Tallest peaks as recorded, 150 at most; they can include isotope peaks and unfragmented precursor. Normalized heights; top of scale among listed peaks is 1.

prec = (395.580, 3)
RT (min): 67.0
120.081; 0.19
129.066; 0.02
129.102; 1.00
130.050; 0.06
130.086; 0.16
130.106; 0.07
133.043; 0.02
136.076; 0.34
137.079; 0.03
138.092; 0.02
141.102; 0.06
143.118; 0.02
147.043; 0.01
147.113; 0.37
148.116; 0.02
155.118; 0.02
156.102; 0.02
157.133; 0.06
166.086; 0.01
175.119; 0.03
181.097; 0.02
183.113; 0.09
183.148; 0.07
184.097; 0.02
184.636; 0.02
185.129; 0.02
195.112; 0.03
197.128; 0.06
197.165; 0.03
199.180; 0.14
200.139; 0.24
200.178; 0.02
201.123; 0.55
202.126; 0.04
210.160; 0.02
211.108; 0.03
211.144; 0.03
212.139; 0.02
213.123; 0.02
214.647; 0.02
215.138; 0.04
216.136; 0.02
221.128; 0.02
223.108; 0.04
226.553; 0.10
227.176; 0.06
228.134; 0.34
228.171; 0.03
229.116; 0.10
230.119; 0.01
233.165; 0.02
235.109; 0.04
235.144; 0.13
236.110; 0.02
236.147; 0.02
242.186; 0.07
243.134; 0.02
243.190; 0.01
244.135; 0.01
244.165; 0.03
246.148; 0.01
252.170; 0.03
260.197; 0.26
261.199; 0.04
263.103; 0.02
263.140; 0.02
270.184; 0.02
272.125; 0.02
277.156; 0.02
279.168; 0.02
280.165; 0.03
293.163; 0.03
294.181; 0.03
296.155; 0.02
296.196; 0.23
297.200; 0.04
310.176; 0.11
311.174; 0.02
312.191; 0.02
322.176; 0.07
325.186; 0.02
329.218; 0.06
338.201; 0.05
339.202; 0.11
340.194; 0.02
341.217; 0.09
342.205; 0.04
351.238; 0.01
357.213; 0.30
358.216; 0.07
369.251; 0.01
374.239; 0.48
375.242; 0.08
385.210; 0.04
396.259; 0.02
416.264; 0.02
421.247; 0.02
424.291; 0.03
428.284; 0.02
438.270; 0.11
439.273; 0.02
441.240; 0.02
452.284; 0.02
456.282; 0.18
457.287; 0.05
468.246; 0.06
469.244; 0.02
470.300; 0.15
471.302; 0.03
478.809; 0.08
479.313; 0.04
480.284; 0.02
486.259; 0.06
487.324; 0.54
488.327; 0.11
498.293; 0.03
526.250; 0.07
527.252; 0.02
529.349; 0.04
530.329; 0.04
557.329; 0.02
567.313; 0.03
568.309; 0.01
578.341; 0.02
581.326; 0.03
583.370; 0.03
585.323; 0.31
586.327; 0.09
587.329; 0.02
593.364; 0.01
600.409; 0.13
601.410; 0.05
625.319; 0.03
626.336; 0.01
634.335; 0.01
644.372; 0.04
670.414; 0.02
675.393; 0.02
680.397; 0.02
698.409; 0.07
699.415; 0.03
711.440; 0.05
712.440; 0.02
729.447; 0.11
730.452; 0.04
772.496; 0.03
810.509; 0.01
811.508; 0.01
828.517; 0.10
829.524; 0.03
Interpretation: DLKVEIINLK
Match confidence: confident
Formula: C54H97N13O16; Explained intensity: 68%; From protein: S-layer protein (Ferpe_1133, H9UCJ1); Position in protein: 345-354; Measured neutral mass: 1183.718 Da
Peak assignments:
| m/z | ion |
|---|---|
| 129.10 | y1-H2O |
| 130.09 | y1-NH3 |
| 130.11 | y1-H2O M+1 |
| 147.11 | y1 |
| 148.12 | y1 M+1 |
| 199.18 | internal II-CO |
| 200.14 | internal IN-CO |
| 201.12 | a2 |
| 202.13 | a2 M+1 |
| 211.11 | b2-H2O |
| 215.14 | internal EI-CO |
| 227.18 | internal II |
| 228.13 | internal IN |
| 228.17 | internal KV |
| 229.12 | b2 |
| 230.12 | b2 M+1 |
| 242.19 | y2-H2O |
| 243.13 | internal EI |
| 243.19 | y2-H2O M+1 |
| 244.17 | y4++ |
| 260.20 | y2 |
| 261.20 | y2 M+1 |
| 293.16 | b5++ |
| 329.22 | a3 |
| 339.20 | b3-H2O |
| 341.22 | internal IIN |
| 342.21 | internal VEI |
| 357.21 | b3 |
| 358.22 | b3 M+1 |
| 374.24 | y3 |
| 375.24 | y3 M+1 |
| 428.28 | a4 |
| 438.27 | b4-H2O |
| 439.27 | b4-H2O M+1 |
| 456.28 | b4 |
| 457.29 | b4 M+1 |
| 470.30 | y4-NH3 |
| 471.30 | y4-NH3 M+1 |
| 478.81 | y8++ |
| 479.31 | y8++ M+1 |
| 487.32 | y4 |
| 488.33 | y4 M+1 |
| 557.33 | a5 |
| 567.31 | b5-H2O |
| 585.32 | b5 |
| 586.33 | b5 M+1 |
| 587.33 | b5 M+2 |
| 600.41 | y5 |
| 601.41 | y5 M+1 |
| 670.41 | a6 |
| 680.40 | b6-H2O |
| 698.41 | b6 |
| 699.42 | b6 M+1 |
| 711.44 | y6-H2O |
| 712.44 | y6-H2O M+1 |
| 729.45 | y6 |
| 730.45 | y6 M+1 |
| 810.51 | y7-H2O |
| 811.51 | y7-H2O M+1 |
| 828.52 | y7 |
| 829.52 | y7 M+1 |

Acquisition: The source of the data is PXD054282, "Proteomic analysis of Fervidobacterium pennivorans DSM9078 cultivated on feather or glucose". Organism(s): Fervidobacterium pennivorans DSM 9078. Proteins were proteolysed with trypsin. Instrument: Orbitrap Exploris 480.